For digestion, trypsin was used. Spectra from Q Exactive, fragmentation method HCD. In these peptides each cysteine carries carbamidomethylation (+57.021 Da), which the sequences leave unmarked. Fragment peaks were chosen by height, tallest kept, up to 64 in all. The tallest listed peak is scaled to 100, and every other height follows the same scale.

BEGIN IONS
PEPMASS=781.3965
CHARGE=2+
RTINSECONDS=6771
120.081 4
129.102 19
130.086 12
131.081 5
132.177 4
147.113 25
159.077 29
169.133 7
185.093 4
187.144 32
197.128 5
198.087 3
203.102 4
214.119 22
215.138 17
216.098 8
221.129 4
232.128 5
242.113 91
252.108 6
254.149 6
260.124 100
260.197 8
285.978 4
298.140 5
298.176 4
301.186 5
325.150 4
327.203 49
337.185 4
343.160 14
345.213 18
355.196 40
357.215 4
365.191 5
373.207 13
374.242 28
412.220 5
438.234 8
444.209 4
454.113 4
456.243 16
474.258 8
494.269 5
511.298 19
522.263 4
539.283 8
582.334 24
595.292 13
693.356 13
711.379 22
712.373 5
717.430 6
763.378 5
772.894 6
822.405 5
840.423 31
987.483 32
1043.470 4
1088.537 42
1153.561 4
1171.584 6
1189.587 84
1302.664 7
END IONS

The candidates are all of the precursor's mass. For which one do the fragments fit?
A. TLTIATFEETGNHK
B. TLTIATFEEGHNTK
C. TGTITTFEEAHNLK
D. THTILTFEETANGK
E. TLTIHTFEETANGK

TGTITTFEEAHNLK, option C. The b and y ion matches total 2 for A, 2 for B, 16 for C, 1 for D and 2 for E.

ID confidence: secure
Ions assigned:
147.113 → y1
260.197 → y2
374.242 → y3
511.298 → y4
582.334 → y5
711.379 → y6
840.423 → y7
987.483 → y8
1088.537 → y9
1189.587 → y10
595.292 → y10²⁺
1302.664 → y11
159.077 → b2
260.124 → b3
373.207 → b4
474.258 → b5
129.102 → y1-H2O
130.086 → y1-NH3
357.215 → y3-NH3
494.269 → y4-NH3
822.405 → y7-H2O
1171.584 → y10-H2O
242.113 → b3-H2O
355.196 → b4-H2O
456.243 → b5-H2O
131.081 → a2
232.128 → a3
345.213 → a4
185.093 → internal TT-H2O
187.144 → internal TI-CO
197.128 → internal TI-H2O
203.102 → internal TT
215.138 → internal TI
252.108 → internal HN
365.191 → internal HNL
120.081 → immonium F